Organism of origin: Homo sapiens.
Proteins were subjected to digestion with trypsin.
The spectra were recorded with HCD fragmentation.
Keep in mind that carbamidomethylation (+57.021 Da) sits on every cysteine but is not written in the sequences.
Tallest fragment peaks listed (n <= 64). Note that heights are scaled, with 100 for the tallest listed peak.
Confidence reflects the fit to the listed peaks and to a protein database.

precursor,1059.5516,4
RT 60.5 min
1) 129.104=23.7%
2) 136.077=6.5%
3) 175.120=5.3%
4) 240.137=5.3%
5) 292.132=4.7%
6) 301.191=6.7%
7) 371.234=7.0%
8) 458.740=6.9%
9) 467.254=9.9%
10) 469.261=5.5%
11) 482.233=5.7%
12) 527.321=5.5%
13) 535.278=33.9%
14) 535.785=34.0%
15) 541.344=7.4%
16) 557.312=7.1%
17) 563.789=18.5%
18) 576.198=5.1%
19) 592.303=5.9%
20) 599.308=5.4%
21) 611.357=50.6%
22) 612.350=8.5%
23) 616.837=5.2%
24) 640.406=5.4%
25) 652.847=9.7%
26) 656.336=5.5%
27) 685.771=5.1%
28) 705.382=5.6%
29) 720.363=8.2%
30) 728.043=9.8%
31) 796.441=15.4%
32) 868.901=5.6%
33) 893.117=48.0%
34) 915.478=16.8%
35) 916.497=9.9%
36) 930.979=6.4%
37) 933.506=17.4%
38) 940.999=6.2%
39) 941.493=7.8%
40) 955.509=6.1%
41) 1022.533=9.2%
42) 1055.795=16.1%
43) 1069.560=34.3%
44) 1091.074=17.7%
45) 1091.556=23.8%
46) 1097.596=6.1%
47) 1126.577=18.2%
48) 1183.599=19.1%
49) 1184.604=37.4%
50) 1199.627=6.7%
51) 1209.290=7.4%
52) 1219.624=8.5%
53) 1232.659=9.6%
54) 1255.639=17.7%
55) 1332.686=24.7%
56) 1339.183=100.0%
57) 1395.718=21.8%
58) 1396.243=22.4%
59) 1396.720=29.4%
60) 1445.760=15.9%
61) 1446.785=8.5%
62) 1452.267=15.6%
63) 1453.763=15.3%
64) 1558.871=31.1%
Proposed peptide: LKEGLVEGEDYVLLPAAAWHYLVSWYGLEHGQPPIER
Match probability: 90%
Alternative assignments: none found
Theoretical neutral mass: 4234.1528 Da
Mass error: +5.8 ppm
Bonds covered: 18 of 36
Taxon: Homo sapiens
Stretches of unproven order: L1-E3, G4-L5, E7-E9, Y11-V12, P15-A17, A18-W19, L22-W25, G27-E29, G31-Q32, P33-E36
Assignments: {"136.077": "imm(Y)", "175.120": "y1", "240.137": "internal PAA", "371.234": "b3", "458.740": "y8-NH3++", "467.254": "y8++", "469.261": "b9-H2O++", "535.785": "b10++", "541.344": "b5", "611.357": "y5", "616.837": "y11++", "640.406": "b6", "796.441": "y7", "893.117": "y23+++", "915.478": "y8-H2O", "933.506": "y8", "940.999": "y16++", "941.493": "y16++ isotope", "955.509": "b9", "1022.533": "y17++", "1091.074": "y18++", "1219.624": "y20++", "1232.659": "y11", "1332.686": "b12", "1339.183": "y23++", "1395.718": "y12", "1396.720": "y12 isotope", "1445.760": "b13", "1452.267": "y25++", "1558.871": "b14"}